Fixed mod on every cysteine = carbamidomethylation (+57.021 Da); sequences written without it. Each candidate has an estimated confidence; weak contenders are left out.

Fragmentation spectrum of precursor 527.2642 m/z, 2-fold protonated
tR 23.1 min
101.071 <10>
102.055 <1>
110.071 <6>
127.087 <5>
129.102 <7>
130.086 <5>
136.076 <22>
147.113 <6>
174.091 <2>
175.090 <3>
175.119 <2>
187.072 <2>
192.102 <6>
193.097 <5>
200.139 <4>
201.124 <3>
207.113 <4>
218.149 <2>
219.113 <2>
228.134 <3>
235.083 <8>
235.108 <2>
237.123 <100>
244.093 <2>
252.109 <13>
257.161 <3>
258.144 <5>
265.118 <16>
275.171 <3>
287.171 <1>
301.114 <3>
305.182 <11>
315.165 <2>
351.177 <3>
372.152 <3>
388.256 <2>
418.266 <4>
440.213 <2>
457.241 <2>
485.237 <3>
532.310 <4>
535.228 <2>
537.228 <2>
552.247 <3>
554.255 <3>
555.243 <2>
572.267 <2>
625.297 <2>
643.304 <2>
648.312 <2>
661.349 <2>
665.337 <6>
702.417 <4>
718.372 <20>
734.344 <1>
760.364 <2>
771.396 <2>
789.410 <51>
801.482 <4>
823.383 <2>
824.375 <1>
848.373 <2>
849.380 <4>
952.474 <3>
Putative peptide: TYAGENLSAK (high, 99%)
PTMs: none | Explained intensity: 71% | Cleavages seen: 9 of 9 | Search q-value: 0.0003 | Species: Bacillus amyloliquefaciens | Precursor neutral mass: 1052.514 Da
Fragment matches: 237.123 -> a_2 | 789.410 -> y_8 | 136.076 -> Y immonium | 718.372 -> y_7 | 265.118 -> b_2 | 305.182 -> y_3 | 129.102 -> y_1-H2O | 147.113 -> y_1 | 258.144 -> y_5-NH3++ | 130.086 -> y_1-NH3 | 532.310 -> y_5 | 418.266 -> y_4 | 207.113 -> internal YA-CO | 200.139 -> y_2-H2O | 372.152 -> internal AGEN | 301.114 -> internal GEN | 228.134 -> internal NL | 351.177 -> y_7-NH3++ | 201.124 -> y_2-NH3 | 952.474 -> y_9 | 315.165 -> internal NLS | 218.149 -> y_2 | 187.072 -> internal GE | 661.349 -> y_6 | 771.396 -> y_8-H2O | 244.093 -> internal EN | 235.108 -> internal YA | 287.171 -> y_3-H2O | 102.055 -> E immonium
Probable co-eluting peptide: NHVSNILQK, charge 2, m/z 526.80; its peaks: 252.109 -> b_2 | 275.171 -> y_2 | 388.256 -> y_3 | 665.337 -> b_6 | 702.417 -> y_6 | 801.482 -> y_7

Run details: Material from Bacillus amyloliquefaciens was analysed. The proteins underwent trypsin digestion. Spectra from Q Exactive.